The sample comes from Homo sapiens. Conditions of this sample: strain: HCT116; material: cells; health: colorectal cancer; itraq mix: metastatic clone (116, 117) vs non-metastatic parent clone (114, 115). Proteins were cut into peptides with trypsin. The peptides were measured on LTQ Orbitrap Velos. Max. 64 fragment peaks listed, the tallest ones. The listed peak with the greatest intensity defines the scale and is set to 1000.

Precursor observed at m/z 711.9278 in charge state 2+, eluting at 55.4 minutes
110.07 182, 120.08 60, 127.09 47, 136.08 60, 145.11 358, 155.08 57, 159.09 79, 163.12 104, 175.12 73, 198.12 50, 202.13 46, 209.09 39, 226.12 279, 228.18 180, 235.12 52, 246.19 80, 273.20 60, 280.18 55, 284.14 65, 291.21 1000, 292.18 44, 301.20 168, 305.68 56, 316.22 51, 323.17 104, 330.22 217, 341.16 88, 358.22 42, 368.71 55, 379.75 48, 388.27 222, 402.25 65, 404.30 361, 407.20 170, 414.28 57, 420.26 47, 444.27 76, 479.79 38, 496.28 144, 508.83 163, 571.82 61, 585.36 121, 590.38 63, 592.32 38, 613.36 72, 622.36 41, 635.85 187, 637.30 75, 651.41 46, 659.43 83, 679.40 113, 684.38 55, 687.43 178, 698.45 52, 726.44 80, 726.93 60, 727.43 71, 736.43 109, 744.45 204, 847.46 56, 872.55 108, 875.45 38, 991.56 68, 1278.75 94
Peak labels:
- y1, 291.21
- y2, 404.30
- y3, 590.38
- y4, 687.43
- y5, 744.45
- y6++, 508.83
- b1, 292.18
- b2, 407.20
- b3, 679.40
- b4, 736.43
- b4++, 368.71
- y1-H2O, 273.20
- y5-NH3, 727.43
- a3, 651.41
- internal GPW, 341.16
- internal K[iTRAQ4plex]GPW, 613.36
- F immonium, 120.08
- W immonium, 159.09
- tag ion, 145.11
Possible peptides:
- [iTRAQ4plex]-FDK[iTRAQ4plex]GPWLK[iTRAQ4plex] (0.99)
Mods: an iTRAQ 4-plex tag on the N-terminus, an iTRAQ 4-plex tag on K3 and an iTRAQ 4-plex tag on K8; Calculated mass: 1421.8396 Da; Intensity explained: 46%; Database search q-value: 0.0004; Source protein: NADH dehydrogenase [ubiquinone] 1 alpha subcomplex subunit 10, mitochondrial (NDUFA10, O95299); Position in protein: 278-285; Organism: Homo sapiens